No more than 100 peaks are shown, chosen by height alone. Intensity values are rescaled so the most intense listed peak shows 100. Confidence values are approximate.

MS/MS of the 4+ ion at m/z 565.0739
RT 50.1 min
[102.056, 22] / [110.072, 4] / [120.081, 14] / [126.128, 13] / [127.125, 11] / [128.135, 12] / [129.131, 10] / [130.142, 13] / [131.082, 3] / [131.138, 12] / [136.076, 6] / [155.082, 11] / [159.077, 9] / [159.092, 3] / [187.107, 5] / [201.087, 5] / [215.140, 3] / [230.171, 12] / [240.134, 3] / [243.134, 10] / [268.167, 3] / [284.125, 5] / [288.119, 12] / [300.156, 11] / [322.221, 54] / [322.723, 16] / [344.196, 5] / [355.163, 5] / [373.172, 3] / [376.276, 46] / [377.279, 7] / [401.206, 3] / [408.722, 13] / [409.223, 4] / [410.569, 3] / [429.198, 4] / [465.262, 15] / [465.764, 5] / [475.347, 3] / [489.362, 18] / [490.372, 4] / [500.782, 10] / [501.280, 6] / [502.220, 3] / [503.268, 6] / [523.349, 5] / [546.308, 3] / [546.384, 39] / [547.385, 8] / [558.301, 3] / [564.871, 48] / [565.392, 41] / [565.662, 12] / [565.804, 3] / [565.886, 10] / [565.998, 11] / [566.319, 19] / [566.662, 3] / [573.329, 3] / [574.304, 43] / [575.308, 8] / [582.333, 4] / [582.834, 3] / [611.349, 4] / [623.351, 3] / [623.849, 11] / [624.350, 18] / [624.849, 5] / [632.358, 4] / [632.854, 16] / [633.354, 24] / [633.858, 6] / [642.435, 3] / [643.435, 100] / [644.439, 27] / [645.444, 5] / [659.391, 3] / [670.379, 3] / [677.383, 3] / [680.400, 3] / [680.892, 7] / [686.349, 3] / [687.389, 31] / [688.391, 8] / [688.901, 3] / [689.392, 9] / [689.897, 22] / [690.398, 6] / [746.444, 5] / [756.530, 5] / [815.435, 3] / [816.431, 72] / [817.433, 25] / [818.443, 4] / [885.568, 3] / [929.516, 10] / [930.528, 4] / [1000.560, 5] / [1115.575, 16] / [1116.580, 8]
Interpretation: (tmt)-SEGALELADVSAELPGLK(tmt) (99%)
Calculated monoisotopic mass: 2256.2619 Da | Bond coverage: 13 of 17 | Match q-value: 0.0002 | Species: Rattus norvegicus | Stretches of unproven order: S1-G3, V10-A12
Fragment matches:
  102.056 E immonium
  126.128 reporter ion
  127.125 reporter ion
  128.135 reporter ion
  129.131 reporter ion
  130.142 reporter ion
  131.082 int. SA-CO
  131.138 reporter ion
  155.082 int. PG
  159.077 int. SA
  187.107 int. VS
  201.087 int. AE
  215.140 int. LE-CO
  230.171 whole tag
  243.134 int. LE
  268.167 int. LPG
  288.119 int. SAE
  300.156 int. LAD
  322.221 y4++
  322.723 y4++ iso1
  373.172 int. ADVS
  376.276 y1+
  377.279 y1+ iso1
  401.206 int. SAEL
  429.198 int. ELAD
  489.362 y2+
  503.268 b3+
  546.308 a4+
  546.384 y3+
  547.385 y3+ iso1
  574.304 b4+
  575.308 b4+ iso1
  643.435 y4+
  644.439 y4+ iso1
  645.444 y4+ iso2
  659.391 a5+
  687.389 b5+
  688.391 b5+ iso1
  756.530 y5+
  816.431 b6+
  817.433 b6+ iso1
  818.443 b6+ iso2
  885.568 y6+
  929.516 b7+
  930.528 b7+ iso1
  1000.560 b8+
  1115.575 b9+
  1116.580 b9+ iso1

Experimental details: The sample was prepared from Rattus norvegicus. Sample details: material: adenohypophysis; multiplexed conditions: negative control and GnRH (gonadorelin) treated. Digestion protease: trypsin. Setup: Q Exactive HF, HCD.